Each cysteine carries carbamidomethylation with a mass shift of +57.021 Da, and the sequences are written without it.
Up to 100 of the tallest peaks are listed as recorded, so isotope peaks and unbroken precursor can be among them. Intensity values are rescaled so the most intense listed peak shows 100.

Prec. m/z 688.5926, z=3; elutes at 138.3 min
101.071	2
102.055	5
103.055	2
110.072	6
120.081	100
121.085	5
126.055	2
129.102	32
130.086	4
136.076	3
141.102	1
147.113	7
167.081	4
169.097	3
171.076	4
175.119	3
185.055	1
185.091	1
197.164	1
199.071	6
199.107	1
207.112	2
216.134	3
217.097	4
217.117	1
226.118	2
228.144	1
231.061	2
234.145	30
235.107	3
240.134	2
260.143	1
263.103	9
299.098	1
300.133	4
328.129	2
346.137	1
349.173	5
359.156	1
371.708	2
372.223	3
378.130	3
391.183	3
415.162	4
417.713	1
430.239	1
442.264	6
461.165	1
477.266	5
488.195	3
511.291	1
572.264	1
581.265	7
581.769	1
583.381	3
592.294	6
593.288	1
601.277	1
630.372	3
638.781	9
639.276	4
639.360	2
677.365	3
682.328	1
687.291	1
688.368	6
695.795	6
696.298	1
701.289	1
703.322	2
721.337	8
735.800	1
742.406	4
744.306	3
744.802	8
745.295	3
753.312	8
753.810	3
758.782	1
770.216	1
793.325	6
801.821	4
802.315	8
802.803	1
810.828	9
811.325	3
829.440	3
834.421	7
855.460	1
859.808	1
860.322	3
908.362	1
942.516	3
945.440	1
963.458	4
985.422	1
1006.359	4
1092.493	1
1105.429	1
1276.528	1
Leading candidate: [Gln->pyro-Glu]-QSFDDNDS[Phospho]EELEDKDSK (firm, 99%)
Modifications: cyclisation to pyroglutamate on the N-terminus and phosphorylation on S8; Calculated mass: 2062.7528 Da; Intensity explained: 70%; Bond coverage: 12 of 16; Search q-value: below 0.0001; From protein: Eukaryotic translation initiation factor 5B (EIF5B, O60841)
Labelled peaks: 147.113 y1+ | 234.145 y2+ | 349.173 y3+ | 477.266 y4+ | 592.294 y5+ | 721.337 y6+ | 834.421 y7+ | 417.713 y7++ | 963.458 y8+ | 1092.493 y9+ | 802.315 y13++ | 859.808 y14++ | 199.071 b2+ | 346.137 b3+ | 461.165 b4+ | 129.102 y1-H2O+ | 130.086 y1-NH3+ | 216.134 y2-H2O+ | 217.117 y2-NH3+ | 703.322 y6-H2O+ | 945.440 y8-H2O+ | 581.265 y10-H3PO4++ | 638.781 y11-H3PO4++ | 695.795 y12-H3PO4++ | 753.312 y13-H3PO4++ | 810.828 y14-H3PO4++ | 328.129 b3-H2O+ | 171.076 a2+ | 207.112 internal-SF-CO | 217.097 internal-SF-H2O | 231.061 internal-DD | 235.107 internal-SF | 263.103 internal-FD | 359.156 internal-DKD | 378.130 internal-FDD | 488.195 internal-EDKD | 101.071 imm Q | 102.055 imm E | 120.081 imm F | 121.085 imm F iso1 | 581.769 y10-H3PO4++ iso1 | 696.298 y12-H3PO4++ iso1 | 753.810 y13-H3PO4++ iso1 | 811.325 y14-H3PO4++ iso1

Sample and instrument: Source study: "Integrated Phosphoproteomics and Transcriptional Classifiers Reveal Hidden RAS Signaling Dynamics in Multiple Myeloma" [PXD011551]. The sample under study is from Homo sapiens. Recorded for this sample: health: multiple myeloma; strain: AMO-1; extract: phosphopeptide enrichment (Fe3+-IMAC). Proteins were cut into peptides with trypsin. The mass spectrometer used was Q Exactive Plus, with HCD as the fragmentation method.